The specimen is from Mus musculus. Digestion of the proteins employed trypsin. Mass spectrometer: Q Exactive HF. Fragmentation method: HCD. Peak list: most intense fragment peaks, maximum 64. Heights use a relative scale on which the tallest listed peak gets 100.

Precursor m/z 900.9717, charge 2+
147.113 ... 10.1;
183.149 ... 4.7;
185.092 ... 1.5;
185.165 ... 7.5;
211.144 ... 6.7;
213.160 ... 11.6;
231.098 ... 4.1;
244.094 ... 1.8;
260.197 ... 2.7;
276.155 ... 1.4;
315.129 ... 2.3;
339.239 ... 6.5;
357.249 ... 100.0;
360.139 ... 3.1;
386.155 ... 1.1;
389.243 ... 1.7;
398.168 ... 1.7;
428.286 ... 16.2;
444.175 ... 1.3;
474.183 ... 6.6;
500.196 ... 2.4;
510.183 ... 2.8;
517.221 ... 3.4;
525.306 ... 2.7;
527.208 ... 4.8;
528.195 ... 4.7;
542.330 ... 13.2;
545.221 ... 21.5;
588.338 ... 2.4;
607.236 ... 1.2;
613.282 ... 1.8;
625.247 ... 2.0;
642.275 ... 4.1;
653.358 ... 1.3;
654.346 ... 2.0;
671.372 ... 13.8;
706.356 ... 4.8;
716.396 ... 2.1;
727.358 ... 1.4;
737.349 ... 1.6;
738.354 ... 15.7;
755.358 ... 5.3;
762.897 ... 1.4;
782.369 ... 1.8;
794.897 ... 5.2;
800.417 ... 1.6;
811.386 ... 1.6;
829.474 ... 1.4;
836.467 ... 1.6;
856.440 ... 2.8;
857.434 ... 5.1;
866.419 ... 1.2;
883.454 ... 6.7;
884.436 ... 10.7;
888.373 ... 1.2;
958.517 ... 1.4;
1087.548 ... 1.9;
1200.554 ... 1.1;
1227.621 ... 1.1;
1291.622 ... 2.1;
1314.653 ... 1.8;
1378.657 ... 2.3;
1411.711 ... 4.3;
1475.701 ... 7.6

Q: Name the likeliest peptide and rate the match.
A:
1. LVLPSGM[+15.9949]EELQAQLEK (confidence 99%)

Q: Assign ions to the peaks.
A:
147.113 → y1
185.165 → a2
213.160 → b2
276.155 → y2
389.243 → y3
588.338 → y5
706.356 → y13-64^2
716.396 → y6
738.354 → y13^2
762.897 → y14-64^2
794.897 → y14^2
829.474 → y7
958.517 → y8
1087.548 → y9
1227.621 → y11-64
1291.622 → y11
1314.653 → y12-64
1378.657 → y12
1411.711 → y13-64
1475.701 → y13